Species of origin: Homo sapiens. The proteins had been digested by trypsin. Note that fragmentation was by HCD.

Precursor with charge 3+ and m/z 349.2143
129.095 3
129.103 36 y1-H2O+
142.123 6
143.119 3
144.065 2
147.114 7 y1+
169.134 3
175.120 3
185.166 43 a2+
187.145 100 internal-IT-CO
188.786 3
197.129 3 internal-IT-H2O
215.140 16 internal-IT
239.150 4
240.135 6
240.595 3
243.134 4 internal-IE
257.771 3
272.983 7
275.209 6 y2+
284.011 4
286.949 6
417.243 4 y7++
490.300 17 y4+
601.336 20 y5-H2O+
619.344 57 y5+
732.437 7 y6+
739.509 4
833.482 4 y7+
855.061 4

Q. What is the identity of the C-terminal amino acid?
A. Lysine, K.

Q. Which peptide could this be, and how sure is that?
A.
1) VITIESQKK | 0.99

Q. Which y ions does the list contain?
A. y1, y2, y4, y5, y6 and y7.

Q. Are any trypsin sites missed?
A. 1 missed: after K8.

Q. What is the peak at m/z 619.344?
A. The signal at m/z 619.344 is annotated y5+: the last 5 residues (ESQKK), charge 1+.

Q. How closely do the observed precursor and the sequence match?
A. We calculate m/z 349.2132, so the error is +3.0 ppm.